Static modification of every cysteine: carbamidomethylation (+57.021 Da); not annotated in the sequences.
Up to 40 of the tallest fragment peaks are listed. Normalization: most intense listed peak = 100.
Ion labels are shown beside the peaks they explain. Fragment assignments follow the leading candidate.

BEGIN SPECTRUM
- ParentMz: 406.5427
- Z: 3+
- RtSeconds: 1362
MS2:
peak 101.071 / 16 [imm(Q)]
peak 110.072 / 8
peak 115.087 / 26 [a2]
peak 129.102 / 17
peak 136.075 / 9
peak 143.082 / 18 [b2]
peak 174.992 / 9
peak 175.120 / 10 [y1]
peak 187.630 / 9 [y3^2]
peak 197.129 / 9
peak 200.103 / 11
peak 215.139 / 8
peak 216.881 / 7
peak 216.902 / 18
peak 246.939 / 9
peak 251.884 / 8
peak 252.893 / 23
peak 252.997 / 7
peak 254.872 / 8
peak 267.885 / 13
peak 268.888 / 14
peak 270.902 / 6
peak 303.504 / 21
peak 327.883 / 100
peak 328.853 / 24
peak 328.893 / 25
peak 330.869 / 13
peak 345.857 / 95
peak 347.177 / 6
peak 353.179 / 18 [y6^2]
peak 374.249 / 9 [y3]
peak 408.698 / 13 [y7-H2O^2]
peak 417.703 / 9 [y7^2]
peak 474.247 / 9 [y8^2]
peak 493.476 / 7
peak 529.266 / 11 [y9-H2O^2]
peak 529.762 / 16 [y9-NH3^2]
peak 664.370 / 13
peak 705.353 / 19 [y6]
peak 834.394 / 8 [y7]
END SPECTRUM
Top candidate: AAQLETDN(+0.98)AKR [fairly confident]
Calculated monoisotopic mass: 1216.6048 Da | Precursor mass error: +1.2 ppm | Matched intensity: 28% | Cleavages seen: 6 of 10 | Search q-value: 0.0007 | Residues whose order the peaks leave open: T6-N8, A9-K10

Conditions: This one is from Cohnella sp. A xanthan-degrading Cohnella sp. isolate from spoiled food thickener was grown on LB, glucose mineral medium or xanthan mineral medium. Culture supernatant secretomes (three biological replicates per medium) were compared by label-free proteomics to find xanthan-induced enzymes, leading to the xanthanase CspXan9 and its novel CBM66 xanthan-binding module. Conditions of this sample: strain: 56 VKM B-36720; genome: JAZDQE000000000; material: culture supernatant (secretome); extract: in-gel tryptic digest. The enzyme used for digestion was trypsin. Instrument: Q Exactive HF; fragmentation: HCD.